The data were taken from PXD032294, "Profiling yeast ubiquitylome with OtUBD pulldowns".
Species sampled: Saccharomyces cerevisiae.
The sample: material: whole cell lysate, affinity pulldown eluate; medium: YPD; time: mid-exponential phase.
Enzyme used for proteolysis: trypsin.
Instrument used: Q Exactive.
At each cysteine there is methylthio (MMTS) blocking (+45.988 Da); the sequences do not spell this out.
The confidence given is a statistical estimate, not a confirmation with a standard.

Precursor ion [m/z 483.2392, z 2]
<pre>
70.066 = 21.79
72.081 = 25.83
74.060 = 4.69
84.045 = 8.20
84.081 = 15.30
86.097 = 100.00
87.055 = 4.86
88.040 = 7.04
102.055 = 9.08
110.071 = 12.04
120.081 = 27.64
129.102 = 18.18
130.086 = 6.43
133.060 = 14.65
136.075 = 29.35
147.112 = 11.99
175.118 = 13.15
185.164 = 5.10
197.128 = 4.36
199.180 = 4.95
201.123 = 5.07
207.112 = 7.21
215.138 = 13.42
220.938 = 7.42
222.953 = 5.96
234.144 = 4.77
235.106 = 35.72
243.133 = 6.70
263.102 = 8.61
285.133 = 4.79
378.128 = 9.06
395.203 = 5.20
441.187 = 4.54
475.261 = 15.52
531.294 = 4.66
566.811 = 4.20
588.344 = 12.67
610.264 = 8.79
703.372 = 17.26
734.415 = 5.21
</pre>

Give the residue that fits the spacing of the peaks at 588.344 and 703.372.
With a residue mass of 115.027, aspartate (D) matches the gap of 115.028.

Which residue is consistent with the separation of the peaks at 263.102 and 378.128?
The gap comes to 115.026. The residue that fits is aspartate (D), residue mass 115.027.

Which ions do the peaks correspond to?
86.097  Imm-L/I
235.106  a2
120.081  Imm-F
72.081  Imm-V
703.372  y6
475.261  y4
175.118  y1
588.344  y5
378.128  b3
263.102  b2
88.040  a1
201.123  internal-IS
87.055  Imm-N

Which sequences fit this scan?
DFDISVNR
How sure: near certain, 98%

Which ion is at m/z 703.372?
m/z 703.372 is y6: the last 6 residues (DISVNR), charge 1+.

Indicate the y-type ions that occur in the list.
y1, y4, y5 and y6.

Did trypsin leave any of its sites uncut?
There are none.